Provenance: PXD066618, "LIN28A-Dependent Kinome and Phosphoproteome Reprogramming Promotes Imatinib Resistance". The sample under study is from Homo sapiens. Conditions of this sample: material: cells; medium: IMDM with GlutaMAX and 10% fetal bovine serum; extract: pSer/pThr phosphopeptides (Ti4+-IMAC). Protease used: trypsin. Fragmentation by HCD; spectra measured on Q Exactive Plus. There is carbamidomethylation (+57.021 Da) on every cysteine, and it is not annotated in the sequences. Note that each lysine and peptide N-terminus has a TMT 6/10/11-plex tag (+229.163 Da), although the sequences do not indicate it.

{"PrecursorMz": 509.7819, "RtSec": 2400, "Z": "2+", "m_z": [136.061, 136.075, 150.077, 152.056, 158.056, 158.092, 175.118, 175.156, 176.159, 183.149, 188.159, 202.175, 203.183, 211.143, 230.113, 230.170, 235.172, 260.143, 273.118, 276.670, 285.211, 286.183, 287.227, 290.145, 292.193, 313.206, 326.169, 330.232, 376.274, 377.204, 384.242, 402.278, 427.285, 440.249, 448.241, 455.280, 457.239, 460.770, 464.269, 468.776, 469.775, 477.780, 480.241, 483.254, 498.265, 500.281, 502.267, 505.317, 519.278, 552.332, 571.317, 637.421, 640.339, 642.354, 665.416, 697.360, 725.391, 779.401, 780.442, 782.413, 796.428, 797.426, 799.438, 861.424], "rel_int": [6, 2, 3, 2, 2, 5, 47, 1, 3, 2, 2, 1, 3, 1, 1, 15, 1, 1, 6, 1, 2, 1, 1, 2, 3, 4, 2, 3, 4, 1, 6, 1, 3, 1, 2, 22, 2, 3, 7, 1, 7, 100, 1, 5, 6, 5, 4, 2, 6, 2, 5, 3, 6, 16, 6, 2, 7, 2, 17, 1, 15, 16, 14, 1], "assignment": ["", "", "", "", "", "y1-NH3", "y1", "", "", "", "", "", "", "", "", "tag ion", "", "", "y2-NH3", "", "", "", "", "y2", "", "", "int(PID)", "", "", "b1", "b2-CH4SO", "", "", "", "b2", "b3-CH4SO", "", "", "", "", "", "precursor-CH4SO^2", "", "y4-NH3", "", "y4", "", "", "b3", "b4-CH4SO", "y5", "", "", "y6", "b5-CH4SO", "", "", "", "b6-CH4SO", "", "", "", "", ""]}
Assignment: M[+15.9949]AAPIDR [99%]
Bonds covered: 5 of 6; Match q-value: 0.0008; Source protein: Heterogeneous nuclear ribonucleoprotein M (HNRNPM, P52272); Position in protein: 497-503; Neutral mass: 1017.549 Da; Order taken from the database: P4-I5